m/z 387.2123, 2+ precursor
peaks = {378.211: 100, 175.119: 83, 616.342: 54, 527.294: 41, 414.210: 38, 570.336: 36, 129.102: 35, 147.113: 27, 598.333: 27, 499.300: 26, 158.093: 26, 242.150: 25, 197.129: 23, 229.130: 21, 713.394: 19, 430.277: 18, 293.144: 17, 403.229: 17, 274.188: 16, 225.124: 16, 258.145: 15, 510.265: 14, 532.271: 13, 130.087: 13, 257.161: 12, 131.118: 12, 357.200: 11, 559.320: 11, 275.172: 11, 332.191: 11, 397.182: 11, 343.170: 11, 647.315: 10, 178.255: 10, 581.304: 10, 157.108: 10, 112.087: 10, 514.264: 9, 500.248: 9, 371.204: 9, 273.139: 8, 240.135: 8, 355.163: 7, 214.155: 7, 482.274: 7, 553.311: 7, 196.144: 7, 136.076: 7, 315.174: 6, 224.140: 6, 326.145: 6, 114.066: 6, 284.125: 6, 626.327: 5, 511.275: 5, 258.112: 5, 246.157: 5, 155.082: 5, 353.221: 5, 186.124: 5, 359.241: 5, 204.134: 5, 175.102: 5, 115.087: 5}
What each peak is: 147.113 y1, 275.172 y2, 332.191 y3, 403.229 y4, 532.271 y5, 242.150 b2, 129.102 y1-H2O, 130.087 y1-NH3, 257.161 y2-H2O, 258.145 y2-NH3, 514.264 y5-H2O, 224.140 b2-H2O, 225.124 b2-NH3, 214.155 a2, 378.211 p-H2O++
Suggested sequence: QLEAGQK (confidence 99%)
Bond coverage: 5 of 6; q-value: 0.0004; Precursor neutral mass: 772.410 Da; Order not shown by the fragments: Q1-L2
Apparently also in the isolation window: RGEAIAR, 2+, precursor 386.72. Ions: 175.119 y1, 246.157 y2, 343.170 b3, 359.241 y3, 414.210 b4, 430.277 y4, 527.294 b5, 559.320 y5, 598.333 b6, 616.342 y6

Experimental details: Organism of origin: Moorella thermoacetica ATCC 39073. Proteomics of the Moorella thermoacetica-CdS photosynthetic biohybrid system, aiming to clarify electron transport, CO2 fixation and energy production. Experimental condition: strain: ATCC 39073. Peptides were generated by digestion with trypsin. These are HCD spectra acquired on Orbitrap Fusion Lumos.